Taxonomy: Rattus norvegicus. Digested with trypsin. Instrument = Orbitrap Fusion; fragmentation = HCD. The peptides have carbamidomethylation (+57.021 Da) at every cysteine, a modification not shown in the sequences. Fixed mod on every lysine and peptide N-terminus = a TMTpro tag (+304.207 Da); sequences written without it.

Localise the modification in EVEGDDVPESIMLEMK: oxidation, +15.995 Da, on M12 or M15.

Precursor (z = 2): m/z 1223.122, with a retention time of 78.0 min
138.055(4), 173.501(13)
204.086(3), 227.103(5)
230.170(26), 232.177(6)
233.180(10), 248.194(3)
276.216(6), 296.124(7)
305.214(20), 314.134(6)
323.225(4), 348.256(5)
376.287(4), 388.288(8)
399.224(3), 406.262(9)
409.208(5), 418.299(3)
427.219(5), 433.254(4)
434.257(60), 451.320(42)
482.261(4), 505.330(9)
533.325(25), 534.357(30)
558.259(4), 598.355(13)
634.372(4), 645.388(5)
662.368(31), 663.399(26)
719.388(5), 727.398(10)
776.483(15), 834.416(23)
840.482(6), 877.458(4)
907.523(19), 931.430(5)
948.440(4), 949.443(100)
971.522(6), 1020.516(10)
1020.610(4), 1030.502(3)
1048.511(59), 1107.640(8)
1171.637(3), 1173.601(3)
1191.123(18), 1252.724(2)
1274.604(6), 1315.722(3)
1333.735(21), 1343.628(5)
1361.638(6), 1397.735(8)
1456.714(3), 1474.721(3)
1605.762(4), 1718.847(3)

It is on M15, making the peptide EVEGDDVPESIMLEM[Oxidation]K. y2 at 598.355, y3 at 727.398 and y4 at 840.482 will fit M15 but will not fit M12.

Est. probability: 99%
Fragment assignments:
949.443  b6
434.257  b1
1048.511  b7
451.320  y1
662.368  b3
534.357  y2-64
663.399  y3-64
533.325  b2
834.416  b5
1333.735  y9-64
305.214  cleaved tag
907.523  y5-64
1191.123  parent-64^2+
776.483  y4-64
598.355  y2
1020.516  a7
727.398  y3
406.262  a1
505.330  a2
1397.735  y9
1107.640  y7-64
296.124  int. PES-18
840.482  y4
314.134  int. PES
971.522  y5
1361.638  b10
1274.604  b9
427.219  int. PESI
1343.628  b10-18
719.388  b4
931.430  b6-18
227.103  int. PE
558.259  int. PESIM
634.372  a3
1020.610  y6-64
1605.762  b12
1030.502  b7-18
1718.847  b13
1474.721  b11
1456.714  b11-18
1171.637  y7